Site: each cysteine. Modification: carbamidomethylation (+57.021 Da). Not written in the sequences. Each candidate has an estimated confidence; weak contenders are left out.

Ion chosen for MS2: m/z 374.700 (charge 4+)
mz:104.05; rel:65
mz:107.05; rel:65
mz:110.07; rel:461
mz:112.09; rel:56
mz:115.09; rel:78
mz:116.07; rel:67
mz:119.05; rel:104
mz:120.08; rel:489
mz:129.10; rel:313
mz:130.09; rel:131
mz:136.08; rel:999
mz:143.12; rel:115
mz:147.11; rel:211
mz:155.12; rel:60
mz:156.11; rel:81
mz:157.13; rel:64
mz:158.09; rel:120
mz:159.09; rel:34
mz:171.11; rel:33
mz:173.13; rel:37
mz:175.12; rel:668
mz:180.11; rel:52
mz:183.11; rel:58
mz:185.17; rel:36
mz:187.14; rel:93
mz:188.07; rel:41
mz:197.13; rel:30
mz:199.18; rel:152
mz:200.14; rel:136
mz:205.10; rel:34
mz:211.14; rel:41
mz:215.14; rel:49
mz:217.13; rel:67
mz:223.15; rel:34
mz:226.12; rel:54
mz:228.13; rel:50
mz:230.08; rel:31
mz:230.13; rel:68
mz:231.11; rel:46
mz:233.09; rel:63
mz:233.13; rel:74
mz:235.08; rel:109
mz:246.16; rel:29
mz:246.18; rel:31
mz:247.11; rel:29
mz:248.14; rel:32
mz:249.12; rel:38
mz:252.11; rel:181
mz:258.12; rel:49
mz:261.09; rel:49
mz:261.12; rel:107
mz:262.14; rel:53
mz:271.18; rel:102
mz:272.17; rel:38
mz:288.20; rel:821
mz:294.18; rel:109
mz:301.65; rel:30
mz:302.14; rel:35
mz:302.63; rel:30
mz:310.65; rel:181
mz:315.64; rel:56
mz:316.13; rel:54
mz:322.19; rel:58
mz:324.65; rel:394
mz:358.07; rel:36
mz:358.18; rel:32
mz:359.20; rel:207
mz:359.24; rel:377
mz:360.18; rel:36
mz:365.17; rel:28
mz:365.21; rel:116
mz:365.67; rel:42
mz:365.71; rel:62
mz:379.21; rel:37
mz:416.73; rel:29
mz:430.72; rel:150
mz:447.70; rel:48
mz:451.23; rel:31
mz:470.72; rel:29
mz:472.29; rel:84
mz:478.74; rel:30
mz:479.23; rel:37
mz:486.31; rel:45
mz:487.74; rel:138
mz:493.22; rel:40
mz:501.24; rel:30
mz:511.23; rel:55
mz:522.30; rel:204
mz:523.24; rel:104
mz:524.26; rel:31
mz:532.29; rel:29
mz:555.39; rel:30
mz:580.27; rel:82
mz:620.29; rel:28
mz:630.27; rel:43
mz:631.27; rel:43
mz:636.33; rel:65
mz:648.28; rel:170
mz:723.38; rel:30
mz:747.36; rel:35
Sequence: NHTGTHVLNYALR
ID confidence: 0.99
Modified residues: none
Elemental formula: C65H102N22O19
Theoretical neutral mass: 1494.7692 Da
Share of listed intensity explained: 52%
Bonds covered: 9 of 12
Observed mass: 1494.771 Da
Fragment matches:
* 110.07 = H immonium
* 112.09 = R-NH3 immonium
* 136.08 = Y immonium
* 158.09 = y1-NH3
* 175.12 = y1
* 200.14 = LN-CO internal
* 228.13 = LN internal
* 235.08 = b2-NH3
* 247.11 = b5-H2O(2+)
* 252.11 = b2
* 271.18 = y2-NH3
* 288.20 = y2
* 315.64 = b6-H2O(2+)
* 316.13 = b6-NH3(2+)
* 324.65 = b6(2+)
* 359.24 = y3
* 365.67 = b7-NH3(2+)
* 430.72 = b8(2+)
* 478.74 = b9-H2O(2+)
* 479.23 = b9-NH3(2+)
* 487.74 = b9(2+)
* 493.22 = b5-H2O
* 511.23 = b5
* 522.30 = y4
* 620.29 = a6
* 630.27 = b6-H2O
* 648.28 = b6
* 747.36 = b7

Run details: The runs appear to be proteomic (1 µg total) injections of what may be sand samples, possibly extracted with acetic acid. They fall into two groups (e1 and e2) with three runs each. Cleaved with trypsin. Ions fragmented via HCD.